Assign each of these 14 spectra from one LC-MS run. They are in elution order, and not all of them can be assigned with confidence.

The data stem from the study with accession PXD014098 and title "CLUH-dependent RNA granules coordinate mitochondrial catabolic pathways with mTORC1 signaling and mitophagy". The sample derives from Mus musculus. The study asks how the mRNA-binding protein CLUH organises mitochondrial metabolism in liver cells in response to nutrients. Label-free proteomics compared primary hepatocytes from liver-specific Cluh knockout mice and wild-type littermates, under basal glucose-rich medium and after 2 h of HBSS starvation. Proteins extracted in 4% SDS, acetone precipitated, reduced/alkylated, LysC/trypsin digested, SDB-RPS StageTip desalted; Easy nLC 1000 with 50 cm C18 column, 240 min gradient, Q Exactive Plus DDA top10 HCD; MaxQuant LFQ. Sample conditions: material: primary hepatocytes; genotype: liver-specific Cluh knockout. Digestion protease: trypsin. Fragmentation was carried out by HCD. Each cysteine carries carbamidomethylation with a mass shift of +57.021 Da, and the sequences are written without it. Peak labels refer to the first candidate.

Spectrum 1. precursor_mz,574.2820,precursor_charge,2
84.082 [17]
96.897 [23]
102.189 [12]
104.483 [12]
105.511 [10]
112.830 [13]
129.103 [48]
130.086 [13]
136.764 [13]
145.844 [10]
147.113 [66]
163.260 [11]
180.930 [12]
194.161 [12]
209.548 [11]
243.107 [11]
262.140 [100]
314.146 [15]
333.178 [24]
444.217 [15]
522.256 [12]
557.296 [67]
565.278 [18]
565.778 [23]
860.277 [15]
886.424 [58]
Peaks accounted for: -
Possible sequences: no peptide assigned

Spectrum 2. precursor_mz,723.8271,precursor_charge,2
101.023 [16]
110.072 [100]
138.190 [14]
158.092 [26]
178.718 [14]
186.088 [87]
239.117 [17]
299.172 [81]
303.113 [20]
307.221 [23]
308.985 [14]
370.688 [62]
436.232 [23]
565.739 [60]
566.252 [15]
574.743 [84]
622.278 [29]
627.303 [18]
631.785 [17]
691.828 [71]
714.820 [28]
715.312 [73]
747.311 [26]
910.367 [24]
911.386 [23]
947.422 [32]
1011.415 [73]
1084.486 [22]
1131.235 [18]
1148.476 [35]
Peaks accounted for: -
Possible sequences: unknown

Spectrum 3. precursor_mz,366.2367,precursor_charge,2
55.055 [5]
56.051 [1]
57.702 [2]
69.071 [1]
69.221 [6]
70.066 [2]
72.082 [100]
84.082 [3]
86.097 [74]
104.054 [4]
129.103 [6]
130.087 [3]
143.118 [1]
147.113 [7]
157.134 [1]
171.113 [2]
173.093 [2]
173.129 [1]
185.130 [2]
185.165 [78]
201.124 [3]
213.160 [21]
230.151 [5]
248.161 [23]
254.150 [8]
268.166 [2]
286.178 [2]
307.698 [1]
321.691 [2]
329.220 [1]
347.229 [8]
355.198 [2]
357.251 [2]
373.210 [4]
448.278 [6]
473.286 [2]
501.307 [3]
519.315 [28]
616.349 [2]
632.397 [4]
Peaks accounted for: 72.08 imm V, 84.08 imm K-NH3, 86.10 imm L/I, 129.10 y1-H2O, 130.09 y1-NH3, 147.11 y1, 157.13 internal LA-CO, 173.09 internal AT, 173.13 internal TV-CO, 185.13 internal LA, 185.17 a2, 201.12 internal TV, 213.16 b2, 230.15 y2-H2O, 248.16 y2, 268.17 internal LAT-H2O, 286.18 internal LAT, 307.70 y6-H2O^2+, 329.22 y3-H2O, 347.23 y3, 373.21 internal ATVT, 448.28 y4, 501.31 y5-H2O, 519.32 y5, 632.40 y6
Possible sequences:
1. VLATVTK (probable, 95%)
Theoretical neutral mass: 730.4589 Da | Order not shown by the fragments: none

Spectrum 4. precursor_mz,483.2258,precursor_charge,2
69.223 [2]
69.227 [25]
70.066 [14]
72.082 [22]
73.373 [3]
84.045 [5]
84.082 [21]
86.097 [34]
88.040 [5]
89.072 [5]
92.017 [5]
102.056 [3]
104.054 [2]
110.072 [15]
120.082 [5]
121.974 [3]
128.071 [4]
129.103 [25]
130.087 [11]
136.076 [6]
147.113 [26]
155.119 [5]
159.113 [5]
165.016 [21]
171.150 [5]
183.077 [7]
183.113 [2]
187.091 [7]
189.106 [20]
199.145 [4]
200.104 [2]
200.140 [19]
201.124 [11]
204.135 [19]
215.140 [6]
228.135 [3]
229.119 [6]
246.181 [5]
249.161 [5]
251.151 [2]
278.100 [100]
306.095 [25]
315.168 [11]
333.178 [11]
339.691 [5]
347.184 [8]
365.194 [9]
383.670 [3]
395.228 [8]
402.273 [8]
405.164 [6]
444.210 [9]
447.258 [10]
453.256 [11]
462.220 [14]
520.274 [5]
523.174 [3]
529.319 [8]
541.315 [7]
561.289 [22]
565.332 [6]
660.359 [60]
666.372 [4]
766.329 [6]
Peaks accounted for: -
Possible sequences: no confident match

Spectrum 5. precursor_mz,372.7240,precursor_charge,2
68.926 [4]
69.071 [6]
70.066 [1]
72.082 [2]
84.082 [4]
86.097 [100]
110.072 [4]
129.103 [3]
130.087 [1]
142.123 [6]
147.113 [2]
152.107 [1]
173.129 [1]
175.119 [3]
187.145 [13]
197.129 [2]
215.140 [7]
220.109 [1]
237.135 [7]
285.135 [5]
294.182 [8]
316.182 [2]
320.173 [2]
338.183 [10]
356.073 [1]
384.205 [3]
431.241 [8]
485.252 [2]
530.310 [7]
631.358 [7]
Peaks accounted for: -
Possible sequences: unknown

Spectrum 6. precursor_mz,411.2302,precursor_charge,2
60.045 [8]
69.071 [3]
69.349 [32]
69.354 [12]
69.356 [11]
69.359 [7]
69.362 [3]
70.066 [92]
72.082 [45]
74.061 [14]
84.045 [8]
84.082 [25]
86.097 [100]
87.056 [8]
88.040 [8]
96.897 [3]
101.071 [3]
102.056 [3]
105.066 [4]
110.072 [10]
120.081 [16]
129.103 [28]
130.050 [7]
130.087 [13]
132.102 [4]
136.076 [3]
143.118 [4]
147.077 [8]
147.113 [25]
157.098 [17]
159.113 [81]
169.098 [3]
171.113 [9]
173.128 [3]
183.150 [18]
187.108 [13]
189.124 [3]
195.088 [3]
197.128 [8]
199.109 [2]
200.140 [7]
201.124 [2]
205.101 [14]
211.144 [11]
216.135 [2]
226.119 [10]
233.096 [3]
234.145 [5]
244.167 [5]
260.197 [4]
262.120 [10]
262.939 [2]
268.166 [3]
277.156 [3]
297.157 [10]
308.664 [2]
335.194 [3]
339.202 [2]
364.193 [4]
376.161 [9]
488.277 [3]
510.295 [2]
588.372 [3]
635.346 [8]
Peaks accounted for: -
Possible sequences: unidentified

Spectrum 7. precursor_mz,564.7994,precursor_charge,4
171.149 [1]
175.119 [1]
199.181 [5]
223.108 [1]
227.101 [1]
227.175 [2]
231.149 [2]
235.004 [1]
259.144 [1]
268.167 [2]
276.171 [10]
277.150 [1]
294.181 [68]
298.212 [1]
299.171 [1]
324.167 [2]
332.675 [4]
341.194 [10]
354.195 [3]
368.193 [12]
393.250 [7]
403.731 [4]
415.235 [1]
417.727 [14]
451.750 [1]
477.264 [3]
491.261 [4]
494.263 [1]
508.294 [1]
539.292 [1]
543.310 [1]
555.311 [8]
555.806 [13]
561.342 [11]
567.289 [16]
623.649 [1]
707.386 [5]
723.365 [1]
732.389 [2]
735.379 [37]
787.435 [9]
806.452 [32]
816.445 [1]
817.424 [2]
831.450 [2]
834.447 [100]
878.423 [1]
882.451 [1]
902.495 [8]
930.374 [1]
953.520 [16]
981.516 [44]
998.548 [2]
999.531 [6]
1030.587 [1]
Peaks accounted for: -
Possible sequences: no peptide assigned

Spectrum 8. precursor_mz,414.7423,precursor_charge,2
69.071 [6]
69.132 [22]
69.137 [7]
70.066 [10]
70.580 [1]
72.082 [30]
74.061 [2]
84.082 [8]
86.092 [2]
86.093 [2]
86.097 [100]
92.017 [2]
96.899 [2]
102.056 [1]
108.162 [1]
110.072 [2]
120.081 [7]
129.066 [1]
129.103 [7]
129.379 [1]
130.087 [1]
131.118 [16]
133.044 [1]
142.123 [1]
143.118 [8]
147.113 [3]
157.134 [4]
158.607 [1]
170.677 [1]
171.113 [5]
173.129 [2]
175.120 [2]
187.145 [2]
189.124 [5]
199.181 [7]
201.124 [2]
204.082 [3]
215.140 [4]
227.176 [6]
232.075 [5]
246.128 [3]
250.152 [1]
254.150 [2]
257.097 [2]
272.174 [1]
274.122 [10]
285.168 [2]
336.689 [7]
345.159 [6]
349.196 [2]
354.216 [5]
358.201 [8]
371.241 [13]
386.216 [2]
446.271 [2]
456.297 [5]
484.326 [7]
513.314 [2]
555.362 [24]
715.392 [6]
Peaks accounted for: 70.07 imm P, 72.08 imm V, 86.10 imm L/I, 133.04 imm C(cam), 204.08 internal CA-CO, 232.08 internal CA, 246.13 a2, 274.12 b2, 345.16 b3, 354.22 y3-NH3, 358.20 y6^2+, 371.24 y3, 484.33 y4, 555.36 y5, 715.39 y6
Possible sequences:
1. ICAIPRV (uncertain, 40%)

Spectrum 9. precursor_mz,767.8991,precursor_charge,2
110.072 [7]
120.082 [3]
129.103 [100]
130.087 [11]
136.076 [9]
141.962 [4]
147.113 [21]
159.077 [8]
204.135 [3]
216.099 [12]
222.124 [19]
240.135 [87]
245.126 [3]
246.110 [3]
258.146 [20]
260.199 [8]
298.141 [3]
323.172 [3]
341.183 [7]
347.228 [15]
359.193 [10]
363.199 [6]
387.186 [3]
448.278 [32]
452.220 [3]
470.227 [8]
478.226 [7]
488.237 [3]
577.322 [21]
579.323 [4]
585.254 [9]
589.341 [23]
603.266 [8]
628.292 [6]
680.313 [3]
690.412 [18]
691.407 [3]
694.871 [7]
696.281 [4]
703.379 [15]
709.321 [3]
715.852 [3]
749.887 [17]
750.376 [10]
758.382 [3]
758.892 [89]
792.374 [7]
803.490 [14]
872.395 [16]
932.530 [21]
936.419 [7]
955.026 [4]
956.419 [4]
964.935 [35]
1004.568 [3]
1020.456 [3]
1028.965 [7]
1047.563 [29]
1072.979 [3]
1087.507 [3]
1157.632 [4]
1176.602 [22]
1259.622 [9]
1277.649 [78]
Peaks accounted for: -
Possible sequences: unidentified

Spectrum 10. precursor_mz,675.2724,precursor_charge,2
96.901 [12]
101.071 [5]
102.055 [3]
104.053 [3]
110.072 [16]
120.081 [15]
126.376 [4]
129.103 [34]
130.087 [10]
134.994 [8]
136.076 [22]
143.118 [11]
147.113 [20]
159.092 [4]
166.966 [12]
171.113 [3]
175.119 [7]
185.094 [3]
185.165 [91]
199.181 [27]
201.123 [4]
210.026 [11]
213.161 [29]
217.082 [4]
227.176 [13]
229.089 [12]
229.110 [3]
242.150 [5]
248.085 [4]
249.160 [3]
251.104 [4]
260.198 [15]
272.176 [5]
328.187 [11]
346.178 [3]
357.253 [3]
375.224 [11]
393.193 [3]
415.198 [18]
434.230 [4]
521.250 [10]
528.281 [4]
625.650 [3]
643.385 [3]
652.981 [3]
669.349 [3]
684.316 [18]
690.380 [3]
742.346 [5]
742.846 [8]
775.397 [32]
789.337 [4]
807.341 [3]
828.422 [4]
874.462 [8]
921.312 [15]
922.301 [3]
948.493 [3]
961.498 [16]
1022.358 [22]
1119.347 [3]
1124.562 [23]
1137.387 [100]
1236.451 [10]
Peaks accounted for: -
Possible sequences: no confident match

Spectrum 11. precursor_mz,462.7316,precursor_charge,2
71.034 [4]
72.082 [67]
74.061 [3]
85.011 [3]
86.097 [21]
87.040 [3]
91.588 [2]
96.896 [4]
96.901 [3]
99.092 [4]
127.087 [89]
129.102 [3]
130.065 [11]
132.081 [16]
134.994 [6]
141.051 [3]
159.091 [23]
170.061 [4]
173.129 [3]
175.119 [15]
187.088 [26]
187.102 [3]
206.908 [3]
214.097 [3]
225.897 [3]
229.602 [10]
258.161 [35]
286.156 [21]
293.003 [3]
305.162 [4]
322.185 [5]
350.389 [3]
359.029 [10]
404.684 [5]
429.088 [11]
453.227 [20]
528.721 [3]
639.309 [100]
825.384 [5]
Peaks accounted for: -
Possible sequences: unassigned

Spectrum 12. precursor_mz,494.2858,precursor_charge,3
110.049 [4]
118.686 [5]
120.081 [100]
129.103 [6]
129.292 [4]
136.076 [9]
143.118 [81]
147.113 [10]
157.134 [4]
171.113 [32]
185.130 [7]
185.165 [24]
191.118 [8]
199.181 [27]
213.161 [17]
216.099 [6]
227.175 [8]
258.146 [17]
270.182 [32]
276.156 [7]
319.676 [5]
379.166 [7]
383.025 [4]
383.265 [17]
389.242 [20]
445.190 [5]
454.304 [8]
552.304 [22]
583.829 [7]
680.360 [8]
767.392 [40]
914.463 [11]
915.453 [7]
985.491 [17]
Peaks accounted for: -
Possible sequences: no peptide assigned

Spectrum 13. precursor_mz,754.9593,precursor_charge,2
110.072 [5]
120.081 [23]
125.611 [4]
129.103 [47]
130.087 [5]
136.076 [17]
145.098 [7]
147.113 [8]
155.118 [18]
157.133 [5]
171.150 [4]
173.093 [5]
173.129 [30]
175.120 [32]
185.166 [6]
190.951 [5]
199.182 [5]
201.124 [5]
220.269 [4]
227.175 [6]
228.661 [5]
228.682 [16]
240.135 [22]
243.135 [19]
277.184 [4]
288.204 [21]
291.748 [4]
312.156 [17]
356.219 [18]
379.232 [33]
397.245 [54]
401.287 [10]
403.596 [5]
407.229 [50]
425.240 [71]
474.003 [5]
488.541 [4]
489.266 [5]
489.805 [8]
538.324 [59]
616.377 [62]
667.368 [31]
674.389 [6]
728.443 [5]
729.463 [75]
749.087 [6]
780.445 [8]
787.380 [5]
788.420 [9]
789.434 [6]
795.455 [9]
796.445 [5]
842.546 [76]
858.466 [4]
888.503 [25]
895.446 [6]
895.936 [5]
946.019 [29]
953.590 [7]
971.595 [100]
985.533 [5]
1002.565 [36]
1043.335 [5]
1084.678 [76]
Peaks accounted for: -
Possible sequences: no peptide assigned

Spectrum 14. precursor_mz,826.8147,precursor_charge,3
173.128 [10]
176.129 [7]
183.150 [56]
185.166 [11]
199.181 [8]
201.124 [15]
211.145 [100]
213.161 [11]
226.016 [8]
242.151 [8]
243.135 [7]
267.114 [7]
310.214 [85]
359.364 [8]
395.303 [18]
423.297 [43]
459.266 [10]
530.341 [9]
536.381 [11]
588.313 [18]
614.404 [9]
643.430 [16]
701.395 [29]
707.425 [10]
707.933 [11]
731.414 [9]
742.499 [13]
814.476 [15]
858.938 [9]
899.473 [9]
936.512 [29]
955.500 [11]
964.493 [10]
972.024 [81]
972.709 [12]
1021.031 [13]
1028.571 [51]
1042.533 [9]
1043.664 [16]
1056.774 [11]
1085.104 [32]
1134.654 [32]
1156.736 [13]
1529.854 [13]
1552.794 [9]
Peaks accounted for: -
Possible sequences: no confident match